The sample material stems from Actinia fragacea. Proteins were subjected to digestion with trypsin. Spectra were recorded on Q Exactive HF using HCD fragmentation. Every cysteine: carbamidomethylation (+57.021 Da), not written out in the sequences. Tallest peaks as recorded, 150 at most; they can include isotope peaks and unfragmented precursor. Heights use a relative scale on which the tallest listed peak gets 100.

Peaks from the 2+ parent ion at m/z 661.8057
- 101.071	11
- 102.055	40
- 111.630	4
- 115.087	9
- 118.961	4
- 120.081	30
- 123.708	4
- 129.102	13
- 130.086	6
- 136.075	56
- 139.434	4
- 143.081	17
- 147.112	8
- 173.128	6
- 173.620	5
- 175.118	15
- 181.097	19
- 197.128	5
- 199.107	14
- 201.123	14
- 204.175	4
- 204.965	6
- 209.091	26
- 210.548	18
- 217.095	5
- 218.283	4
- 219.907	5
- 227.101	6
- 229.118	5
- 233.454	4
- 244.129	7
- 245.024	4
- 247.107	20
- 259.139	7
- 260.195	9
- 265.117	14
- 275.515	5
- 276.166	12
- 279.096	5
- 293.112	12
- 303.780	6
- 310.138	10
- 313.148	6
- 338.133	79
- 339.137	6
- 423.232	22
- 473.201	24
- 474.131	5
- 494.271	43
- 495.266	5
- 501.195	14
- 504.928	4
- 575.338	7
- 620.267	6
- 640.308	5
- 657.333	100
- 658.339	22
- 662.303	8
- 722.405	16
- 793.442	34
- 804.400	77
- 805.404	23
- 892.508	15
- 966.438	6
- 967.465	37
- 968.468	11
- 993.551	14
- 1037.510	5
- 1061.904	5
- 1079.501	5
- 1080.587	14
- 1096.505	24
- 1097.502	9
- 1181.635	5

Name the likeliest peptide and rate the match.
EPEYFYAFTR
Est. probability: 0.99
Other contenders: none close

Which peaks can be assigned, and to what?
657.333 → y5
338.133 → b3-H2O
804.400 → y6
136.075 → imm Y
494.271 → y4
102.055 → a1
967.465 → y7
120.081 → imm F
209.091 → b2-H2O
1096.505 → y8
805.404 → y6 13C
423.232 → y3
658.339 → y5 13C
175.118 → y1
199.107 → a2
265.117 → EY-CO internal
501.195 → b4-H2O
293.112 → EY internal
276.166 → y2
968.468 → y7 13C
1097.502 → y8 13C
259.139 → y2-NH3
339.137 → b3-H2O 13C
227.101 → b2
640.308 → y5-NH3

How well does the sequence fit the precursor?
Calc. m/z 661.8062, error -0.8 ppm.